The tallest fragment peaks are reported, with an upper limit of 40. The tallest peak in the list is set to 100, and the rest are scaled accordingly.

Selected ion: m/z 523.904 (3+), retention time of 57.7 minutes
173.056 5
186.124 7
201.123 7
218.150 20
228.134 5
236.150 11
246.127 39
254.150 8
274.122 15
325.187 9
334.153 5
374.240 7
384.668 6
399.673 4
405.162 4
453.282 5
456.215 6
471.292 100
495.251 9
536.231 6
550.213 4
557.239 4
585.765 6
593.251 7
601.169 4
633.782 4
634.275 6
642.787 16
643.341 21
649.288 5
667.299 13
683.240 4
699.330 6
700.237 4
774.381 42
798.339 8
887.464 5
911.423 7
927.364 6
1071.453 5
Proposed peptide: GDINVC(cam)LMGDPGVAK with an aluminium ion in place of three protons (+23.958 Da); the site is not settled
Probability: 90%
Species: Saccharomyces cerevisiae; Precursor neutral mass: 1568.690 Da
Peak identities: b2 173.056 | y2-NH3 201.123 | y2 218.150 | internal-IN 228.134 | y5²⁺ 236.150 | internal-C(cam)L-CO 246.127 | internal-PGV 254.150 | internal-C(cam)L 274.122 | internal-PGVA 325.187 | y7²⁺ 334.153 | y4 374.240 | y8²⁺ 399.673 | internal-C(cam)LM 405.162 | y9²⁺ 456.215 | y5 471.292 | y10²⁺ 536.231 | y11²⁺ 585.765 | y6-NH3 593.251 | y12-H2O²⁺ 633.782 | y12-NH3²⁺ 634.275 | y12²⁺ 642.787 | y7-H2O 649.288 | y7 667.299 | y13²⁺ 699.330 | y8 798.339 | y9 911.423 | y10 1071.453

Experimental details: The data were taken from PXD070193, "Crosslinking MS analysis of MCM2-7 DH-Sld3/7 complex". The specimen is from Saccharomyces cerevisiae. Sample conditions: run type: fraction series; material: purified MCM2-7 double hexamer-Sld3/Sld7 protein complex; treatment: BS3 crosslinking; dose: 5 mM BS3; extract: tryptic peptides, size exclusion enriched crosslinked peptides; fraction: SEC fraction 10. Protein cleavage by trypsin. Spectra were acquired on Orbitrap Fusion Lumos.